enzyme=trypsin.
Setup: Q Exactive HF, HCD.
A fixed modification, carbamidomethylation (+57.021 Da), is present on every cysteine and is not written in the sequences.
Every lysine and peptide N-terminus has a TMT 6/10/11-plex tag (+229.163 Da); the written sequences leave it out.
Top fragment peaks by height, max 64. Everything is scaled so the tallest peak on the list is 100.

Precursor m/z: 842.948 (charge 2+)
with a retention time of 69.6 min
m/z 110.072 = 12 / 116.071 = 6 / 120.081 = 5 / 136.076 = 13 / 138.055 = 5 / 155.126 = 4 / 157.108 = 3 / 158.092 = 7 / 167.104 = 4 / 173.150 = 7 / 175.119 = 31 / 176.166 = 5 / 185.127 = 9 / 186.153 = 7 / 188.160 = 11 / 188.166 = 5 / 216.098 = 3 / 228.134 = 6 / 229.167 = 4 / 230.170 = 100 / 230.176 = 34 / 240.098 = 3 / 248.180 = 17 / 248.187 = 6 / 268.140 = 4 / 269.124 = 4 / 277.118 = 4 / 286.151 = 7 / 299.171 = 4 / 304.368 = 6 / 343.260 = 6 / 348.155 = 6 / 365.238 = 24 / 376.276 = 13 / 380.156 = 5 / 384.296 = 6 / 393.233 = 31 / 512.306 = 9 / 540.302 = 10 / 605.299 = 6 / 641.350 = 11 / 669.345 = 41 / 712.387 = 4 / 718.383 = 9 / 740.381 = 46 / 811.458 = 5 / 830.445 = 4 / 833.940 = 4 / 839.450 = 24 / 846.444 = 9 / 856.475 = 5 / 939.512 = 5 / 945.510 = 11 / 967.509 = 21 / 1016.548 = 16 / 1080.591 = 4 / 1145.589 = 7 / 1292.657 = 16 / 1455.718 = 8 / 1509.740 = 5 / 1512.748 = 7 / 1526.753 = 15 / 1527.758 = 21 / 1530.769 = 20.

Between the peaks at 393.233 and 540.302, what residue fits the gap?
Gap 147.069: phenylalanine (F), residue mass 147.068.

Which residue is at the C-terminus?
That is arginine (R).

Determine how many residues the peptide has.
12 residues long.

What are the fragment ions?
175.119: y1, 605.299: y5, 718.383: y6, 846.444: y7, 945.510: y8, 1016.548: y9, 1145.589: y10, 1292.657: y11, 393.233: b1, 540.302: b2, 669.345: b3, 740.381: b4, 839.450: b5, 967.509: b6, 1080.591: b7, 157.108: y1-H2O, 158.092: y1-NH3, 286.151: y2-NH3, 365.238: a1, 512.306: a2, 641.350: a3, 712.387: a4, 811.458: a5, 939.512: a6, 833.940: parent-H2O(2+), 216.098: int. SQ, 228.134: int. VQ, 277.118: int. FE, 299.171: int. AVQ, 348.155: int. FEA, 120.081: F immonium, 136.076: Y immonium, 230.170: cleaved tag

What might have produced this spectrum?
YFEAVQLSSQQR
Conf.: very strong, 99%

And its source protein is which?
E3 ubiquitin-protein ligase UBR1 (UBR1, Q8IWV7), residues 1171 to 1182.

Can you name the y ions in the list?
y1, y5, y6, y7, y8, y9, y10 and y11.